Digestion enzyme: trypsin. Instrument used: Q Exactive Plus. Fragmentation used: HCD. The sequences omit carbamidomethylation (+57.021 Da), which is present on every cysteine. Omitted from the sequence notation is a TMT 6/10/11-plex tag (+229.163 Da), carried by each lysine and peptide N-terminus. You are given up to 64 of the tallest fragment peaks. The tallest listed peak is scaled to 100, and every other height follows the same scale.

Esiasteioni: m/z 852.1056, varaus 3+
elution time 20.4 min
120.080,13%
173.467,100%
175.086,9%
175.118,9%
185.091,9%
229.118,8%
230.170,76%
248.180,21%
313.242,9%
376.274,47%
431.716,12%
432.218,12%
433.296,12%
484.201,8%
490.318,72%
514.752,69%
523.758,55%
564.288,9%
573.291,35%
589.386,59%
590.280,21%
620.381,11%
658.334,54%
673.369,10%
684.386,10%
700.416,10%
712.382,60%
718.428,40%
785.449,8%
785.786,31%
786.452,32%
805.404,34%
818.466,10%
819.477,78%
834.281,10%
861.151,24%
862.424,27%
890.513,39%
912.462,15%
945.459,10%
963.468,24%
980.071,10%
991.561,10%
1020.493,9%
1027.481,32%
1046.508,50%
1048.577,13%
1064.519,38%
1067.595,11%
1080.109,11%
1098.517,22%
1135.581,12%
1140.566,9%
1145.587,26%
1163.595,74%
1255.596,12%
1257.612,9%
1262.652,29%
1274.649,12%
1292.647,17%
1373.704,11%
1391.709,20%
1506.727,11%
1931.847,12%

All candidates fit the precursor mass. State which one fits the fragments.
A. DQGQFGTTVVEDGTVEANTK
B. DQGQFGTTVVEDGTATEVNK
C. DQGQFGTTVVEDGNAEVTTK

Answer: B, DQGQFGTTVVEDGTATEVNK.

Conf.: 0.99
Peak annotations:
819.477 y5
230.170 tag ion
1163.595 b9
490.318 y2
589.386 y3
658.334 b4
1046.508 b8-18
376.274 y1
718.428 y4
890.513 y6
1064.519 b8
805.404 b5
1262.652 b10
862.424 b6
1145.587 b9-18
963.468 b7
1391.709 b11
1292.647 y10
1048.577 y8
120.080 immonium F
1274.649 y10-18
1506.727 b12
991.561 y7
700.416 y4-18
945.459 b7-18
229.118 int. VE